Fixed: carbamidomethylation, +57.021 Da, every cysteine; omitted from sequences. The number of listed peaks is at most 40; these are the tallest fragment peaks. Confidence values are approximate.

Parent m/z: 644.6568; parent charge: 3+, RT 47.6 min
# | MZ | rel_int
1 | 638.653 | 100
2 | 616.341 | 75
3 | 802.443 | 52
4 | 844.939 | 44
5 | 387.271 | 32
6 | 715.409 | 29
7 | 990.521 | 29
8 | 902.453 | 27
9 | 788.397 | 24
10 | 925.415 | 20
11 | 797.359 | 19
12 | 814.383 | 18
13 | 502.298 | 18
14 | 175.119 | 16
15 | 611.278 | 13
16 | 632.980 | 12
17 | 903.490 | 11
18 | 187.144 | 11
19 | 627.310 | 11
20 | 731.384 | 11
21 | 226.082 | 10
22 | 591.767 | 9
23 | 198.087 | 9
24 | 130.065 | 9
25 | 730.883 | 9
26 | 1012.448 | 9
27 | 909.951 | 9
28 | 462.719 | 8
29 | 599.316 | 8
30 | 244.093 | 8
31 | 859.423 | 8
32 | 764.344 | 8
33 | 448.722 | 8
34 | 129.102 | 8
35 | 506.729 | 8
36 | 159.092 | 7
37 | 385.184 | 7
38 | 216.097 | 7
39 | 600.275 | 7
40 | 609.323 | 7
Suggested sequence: QDIDRWQSTSVNDVLR
Probability correct: 99%
Other possibilities: -
Modified residues: none | Chemical formula: C81H130N26O29 | Share of listed intensity explained: 85% | Bond coverage: 13 of 15 | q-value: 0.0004 | Taxon: Escherichia coli | Measured neutral mass: 1930.949 Da
Fragment assignments: 638.653 prec-H2O(3+), 616.341 y5, 802.443 y7, 844.939 y14(2+), 387.271 y3, 715.409 y6, 990.521 y9, 902.453 y15(2+), 788.397 y13(2+), 925.415 b7-NH3, 797.359 b6-NH3, 814.383 b6, 502.298 y4, 175.119 y1, 611.278 b5-NH3, 903.490 y8, 731.384 y12(2+) 13C, 226.082 b2-H2O, 730.883 y12(2+), 1012.448 b8-NH3, 462.719 b7-H2O(2+), 599.316 y5-NH3, 244.093 b2, 764.344 b13-H2O(2+), 506.729 b8-NH3(2+), 159.092 immonium W, 216.097 a2, 600.275 b10-H2O(2+)

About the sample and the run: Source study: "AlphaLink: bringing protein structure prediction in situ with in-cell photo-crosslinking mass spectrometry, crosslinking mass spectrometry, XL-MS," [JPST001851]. Biological source: Escherichia coli. Recorded for this sample: run type: fraction series; strain: K12; material: cells; treatment: photo-leucine labelling and in-cell UV crosslinking; dose: 0.75 mM photo-leucine; time: 22 h growth; medium: M9 minimal medium with 0.2% glucose; extract: membrane fraction, crosslinked peptides enriched by SCX and SEC; fraction: SCX20_SEC10. Protease for the digest: trypsin. Instrument for these spectra: Orbitrap Fusion Lumos.